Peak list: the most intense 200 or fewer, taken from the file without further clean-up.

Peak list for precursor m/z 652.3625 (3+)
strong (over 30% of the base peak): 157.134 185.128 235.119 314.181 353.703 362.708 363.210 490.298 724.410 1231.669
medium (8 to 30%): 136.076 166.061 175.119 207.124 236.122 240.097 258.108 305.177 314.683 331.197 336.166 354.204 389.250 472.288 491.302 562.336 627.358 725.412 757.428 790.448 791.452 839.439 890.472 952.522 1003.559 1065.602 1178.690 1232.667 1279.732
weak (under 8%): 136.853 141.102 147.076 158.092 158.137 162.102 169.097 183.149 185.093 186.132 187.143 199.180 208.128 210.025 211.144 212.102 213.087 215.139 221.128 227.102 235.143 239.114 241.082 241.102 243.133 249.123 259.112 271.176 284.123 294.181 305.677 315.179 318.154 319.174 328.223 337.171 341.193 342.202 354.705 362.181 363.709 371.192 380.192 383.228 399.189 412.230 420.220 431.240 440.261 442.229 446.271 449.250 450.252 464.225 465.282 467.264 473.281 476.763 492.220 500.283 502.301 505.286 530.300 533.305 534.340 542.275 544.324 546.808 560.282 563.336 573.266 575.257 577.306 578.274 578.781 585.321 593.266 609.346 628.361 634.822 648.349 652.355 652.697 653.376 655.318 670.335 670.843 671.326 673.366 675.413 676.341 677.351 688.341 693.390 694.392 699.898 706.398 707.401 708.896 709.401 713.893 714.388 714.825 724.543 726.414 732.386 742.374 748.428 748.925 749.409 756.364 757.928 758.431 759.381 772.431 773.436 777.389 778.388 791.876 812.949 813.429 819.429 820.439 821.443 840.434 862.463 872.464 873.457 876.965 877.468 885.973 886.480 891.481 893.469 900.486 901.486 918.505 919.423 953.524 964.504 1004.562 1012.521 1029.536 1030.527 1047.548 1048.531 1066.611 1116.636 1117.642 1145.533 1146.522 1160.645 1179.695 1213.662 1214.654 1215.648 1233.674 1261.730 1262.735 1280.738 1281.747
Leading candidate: ALEQPHTLLLDPHTTLR (prob. 0.99)
Mods: none
Chemical formula: C87H143N25O26
Theoretical neutral mass: 1954.0636 Da
Error: +1.1 ppm
Share of listed intensity explained: 77%
Bond coverage: 13 of 16
Protein: Uncharacterized protein (LtaPh_3120300, A0A640KQ07)
Location: 25-41
Observed mass: 1954.066 Da
Stretches of unproven order: A1-L2, E3-Q4, T15-L16
Ion assignments: a2 157.134, y1-NH3 158.092, a2 iso1 158.137, y1 175.119, int DP-CO 185.093, b2 185.128, b2 iso1 186.132, int TL-CO 187.143, int PH-CO 207.124, int PH-CO iso1 208.128, int DP 213.087, int TL 215.139, int PH 235.119, int PH iso1 236.122, int HT 239.114, int EQ-H2O 240.097, int EQ-H2O iso1 241.102, int LE 243.133, int EQ 258.108, int EQ iso1 259.112, y2-NH3 271.176, y5-H2O++ 305.177, y5-H2O++ iso1 305.677, y5++ 314.181, y5++ iso1 314.683, int PHT-H2O 318.154, int TLL 328.223, int PHT 336.166, int PHT iso1 337.171, int LLD 342.202, y6-H2O++ 353.703, y6-H2O++ iso1 354.204, y6-H2O++ iso2 354.705, y6++ 362.708, y6++ iso1 363.210, y6++ iso2 363.709, int LEQ 371.192, b7-H2O++ 380.192, y3 389.250, y7++ 420.220, b4 442.229, int PHTL 449.250, int PHTL iso1 450.252, int QPHT 464.225, int HTLL 465.282, y4-H2O 472.288, y8++ 476.763, y4 490.298, y4 iso1 491.302, int EQPH 492.220, y9++ 533.305, int PHTLL 562.336, int PHTLL iso1 563.336, y5-H2O 609.346, y5 627.358, y5 iso1 628.361, a6 648.349, b6 676.341, y12-H2O++ 699.898, y6-H2O 706.398, y12++ 708.896, y12++ iso1 709.401, y6 724.410, y6 iso1 725.412, y6 iso2 726.414, y13-H2O++ 748.428, y13-H2O++ iso1 748.925, y13++ 757.428, y13++ iso1 757.928, y13++ iso2 758.431, b7-H2O 759.381, b7 777.389, b7 iso1 778.388, y14-NH3++ 812.949, y7 839.439, b8-H2O 872.464, y15-H2O++ 876.965, y15-H2O++ iso1 877.468, y15++ 885.973, y15++ iso1 886.480, b8 890.472, b8 iso1 891.481, y8 952.522, y8 iso1 953.524, b9 1003.559, b9 iso1 1004.562, y9 1065.602, y9 iso1 1066.611, b10 1116.636, b10 iso1 1117.642, y10 1178.690, y10 iso1 1179.695, b11-H2O 1213.662, b11 1231.669, b11 iso1 1232.667, b11 iso2 1233.674, y11-H2O 1261.730, y11-H2O iso1 1262.735, y11 1279.732, y11 iso1 1280.738, y11 iso2 1281.747
Likely interfering peptide: APITFPDAPEYTNEAGHK, 3+, precursor 653.31. Ions: b2 169.097, y3 341.193, b4 383.228, y4 412.230, b5 530.300, y6 655.318, b7 742.374, y7 756.364, y8 919.423

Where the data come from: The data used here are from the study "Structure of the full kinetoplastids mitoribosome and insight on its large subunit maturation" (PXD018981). The study's record names Leishmania tarentolae and Trypanosoma cruzi cruzi. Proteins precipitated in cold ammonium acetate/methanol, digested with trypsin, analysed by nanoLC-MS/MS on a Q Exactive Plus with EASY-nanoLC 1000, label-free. The protease here was trypsin. Fragmentation: HCD.